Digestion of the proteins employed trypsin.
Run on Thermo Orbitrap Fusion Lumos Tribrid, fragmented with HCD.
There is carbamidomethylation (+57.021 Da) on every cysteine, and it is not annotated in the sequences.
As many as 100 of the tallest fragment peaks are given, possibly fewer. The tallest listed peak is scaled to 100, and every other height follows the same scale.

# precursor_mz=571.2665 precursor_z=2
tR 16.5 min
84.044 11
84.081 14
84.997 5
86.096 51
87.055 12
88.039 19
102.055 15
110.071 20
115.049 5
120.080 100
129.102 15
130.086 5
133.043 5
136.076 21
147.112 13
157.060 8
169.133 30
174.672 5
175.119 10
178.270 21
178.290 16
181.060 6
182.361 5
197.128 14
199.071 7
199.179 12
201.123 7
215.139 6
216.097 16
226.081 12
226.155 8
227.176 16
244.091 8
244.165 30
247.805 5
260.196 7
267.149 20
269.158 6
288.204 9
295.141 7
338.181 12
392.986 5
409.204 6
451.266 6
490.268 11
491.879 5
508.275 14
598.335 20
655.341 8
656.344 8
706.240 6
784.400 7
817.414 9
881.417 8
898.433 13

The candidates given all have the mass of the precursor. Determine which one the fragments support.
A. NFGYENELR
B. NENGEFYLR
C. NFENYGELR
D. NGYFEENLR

B.

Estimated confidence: 99%
What each peak is: 175.12 is y1, 288.20 is y2, 451.27 is y3, 598.34 is y4, 784.40 is y6, 898.43 is y7, 244.09 is b2, 881.42 is y7-NH3, 226.08 is b2-H2O, 87.06 is a1, 216.10 is a2, 84.04 is E-H2O immonium, 86.10 is L/I immonium, 102.06 is E immonium, 120.08 is F immonium, 136.08 is Y immonium